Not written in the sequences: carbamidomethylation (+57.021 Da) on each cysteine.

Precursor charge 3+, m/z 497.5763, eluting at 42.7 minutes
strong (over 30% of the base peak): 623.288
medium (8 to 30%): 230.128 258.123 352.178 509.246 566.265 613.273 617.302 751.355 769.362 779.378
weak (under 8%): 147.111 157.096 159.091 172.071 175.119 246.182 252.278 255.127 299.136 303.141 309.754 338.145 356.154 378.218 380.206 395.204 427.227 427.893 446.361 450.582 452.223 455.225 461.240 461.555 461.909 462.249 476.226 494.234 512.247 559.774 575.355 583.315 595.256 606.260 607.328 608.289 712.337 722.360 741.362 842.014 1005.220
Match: WAPGGSGVGVGGGGGYR - 99%
Mods: none
Chemical formula: C65H95N21O20
Precursor mass error: +0.6 ppm
Share of listed intensity explained: 75%
Backbone bonds with an ion: 10 of 16
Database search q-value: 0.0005
Measured neutral mass: 1489.707 Da
Order taken from the database: W1-A2, P3-G7, G15-Y16
Interpreted peaks:
y1: 175.12
y3: 395.20
y4: 452.22
y5: 509.25
y5^2: 255.13
y6: 566.27
y7: 623.29
y8: 722.36
y9: 779.38
y15^2: 617.30
b2: 258.12
b7: 613.27
b8: 712.34
b9: 769.36
y7-17: 606.26
y14-18^2: 559.77
y15-18^2: 608.29
b7-18: 595.26
b9-18: 751.36
a2: 230.13
a9: 741.36
int. GV: 157.10
int. GGG: 172.07
int. PGGS: 299.14
int. PGGSG: 356.15
int. PGGSGV: 455.23
W immonium: 159.09

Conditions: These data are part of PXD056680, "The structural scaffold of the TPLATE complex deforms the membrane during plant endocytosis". Taxonomy: Arabidopsis thaliana. Purified TPLATE complex crosslinked with DSSO in solution, reduced, alkylated, Trypsin/LysC digested; nanoLC on 50 cm μPAC C18 column, Orbitrap Fusion Lumos data-dependent acquisition with stepped HCD. The peptides come from proteins digested with trypsin.